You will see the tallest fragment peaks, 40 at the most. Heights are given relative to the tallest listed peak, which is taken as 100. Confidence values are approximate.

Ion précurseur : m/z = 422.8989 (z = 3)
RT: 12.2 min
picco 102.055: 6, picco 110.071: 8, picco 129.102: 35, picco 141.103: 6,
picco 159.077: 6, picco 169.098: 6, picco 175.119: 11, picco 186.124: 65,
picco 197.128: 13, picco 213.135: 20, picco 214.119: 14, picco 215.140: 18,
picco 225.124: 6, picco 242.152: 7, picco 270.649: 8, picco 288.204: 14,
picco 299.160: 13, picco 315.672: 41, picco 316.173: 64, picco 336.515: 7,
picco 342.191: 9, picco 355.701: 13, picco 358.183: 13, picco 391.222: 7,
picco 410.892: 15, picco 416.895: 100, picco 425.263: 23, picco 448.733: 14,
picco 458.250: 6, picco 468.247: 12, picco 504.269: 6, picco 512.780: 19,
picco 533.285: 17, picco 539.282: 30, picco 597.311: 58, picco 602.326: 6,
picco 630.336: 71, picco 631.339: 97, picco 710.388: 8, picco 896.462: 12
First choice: ELKDALGDHIR
Conf.: confident
Modified residues: none; Elemental formula: C54H91N17O18; Mass error: +1.6 ppm; Cleavages seen: 9 of 10; Precursor neutral mass: 1265.675 Da; Peptide ends: one end was not made by the enzyme
What each peak is:
m/z 175.119: y1
m/z 288.204: y2
m/z 425.263: y3
m/z 213.135: y3^2
m/z 270.649: y4^2
m/z 597.311: y5
m/z 299.160: y5^2
m/z 710.388: y6
m/z 355.701: y6^2
m/z 391.222: y7^2
m/z 896.462: y8
m/z 448.733: y8^2
m/z 512.780: y9^2
m/z 342.191: y9^3
m/z 504.269: y9-NH3^2
m/z 225.124: b2-H2O
m/z 468.247: b4-H2O
m/z 539.282: b5-H2O
m/z 102.055: a1
m/z 215.140: a2
m/z 416.895: parent-H2O^3
m/z 242.152: int. ALG
m/z 110.071: immonium H

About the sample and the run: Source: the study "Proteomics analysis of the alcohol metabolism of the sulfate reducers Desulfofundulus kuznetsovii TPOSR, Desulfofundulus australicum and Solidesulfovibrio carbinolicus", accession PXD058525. The sample: organism: Desulfofundulus kuznetsovii; strain: TPOSR; material: cells; genotype: wild type; treatment: electron donor: butanol; dose: 5 mM; medium: sulfate basal medium with cobalt and vitamin B12; time: mid-exponential phase; setting: 55 °C. Proteolysis was carried out with trypsin. MS instrument: Orbitrap Exploris 480 | fragmentation: HCD.